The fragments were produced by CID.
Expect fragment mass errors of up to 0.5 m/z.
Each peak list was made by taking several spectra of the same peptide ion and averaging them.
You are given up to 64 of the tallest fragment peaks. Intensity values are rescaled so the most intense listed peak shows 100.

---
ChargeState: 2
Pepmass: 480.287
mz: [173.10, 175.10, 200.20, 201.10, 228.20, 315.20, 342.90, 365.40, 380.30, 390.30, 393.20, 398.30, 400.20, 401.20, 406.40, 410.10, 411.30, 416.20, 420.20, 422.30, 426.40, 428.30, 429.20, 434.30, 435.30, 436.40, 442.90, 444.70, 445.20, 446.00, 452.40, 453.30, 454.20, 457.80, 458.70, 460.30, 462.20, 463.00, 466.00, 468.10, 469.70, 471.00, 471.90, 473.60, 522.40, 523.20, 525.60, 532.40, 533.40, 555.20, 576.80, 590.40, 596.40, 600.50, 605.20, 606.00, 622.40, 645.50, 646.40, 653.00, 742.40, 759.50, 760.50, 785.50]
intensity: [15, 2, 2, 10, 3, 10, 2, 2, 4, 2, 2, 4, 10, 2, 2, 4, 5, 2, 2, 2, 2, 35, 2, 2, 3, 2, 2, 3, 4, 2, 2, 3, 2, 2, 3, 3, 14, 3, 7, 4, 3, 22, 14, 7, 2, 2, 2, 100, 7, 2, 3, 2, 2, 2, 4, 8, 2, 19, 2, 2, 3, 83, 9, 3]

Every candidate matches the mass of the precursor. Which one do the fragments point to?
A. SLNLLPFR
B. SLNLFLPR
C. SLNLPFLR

Select C (SLNLPFLR). Totals of matched b and y ions: 10 for A, 10 for B and 12 for C.

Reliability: 99%
What each peak is: a2 (173.10); y1 (175.10); b2 (201.10); b3 (315.20); y6++ (380.30); a4 (400.20); b4-NH3 (411.30); b4 (428.30); b4 13C (429.20); y3 (435.30); y4 (532.40); y4 13C (533.40); y5 (645.50); y5 13C (646.40); y6-NH3 (742.40); y6 (759.50); y6 13C (760.50); b7 (785.50)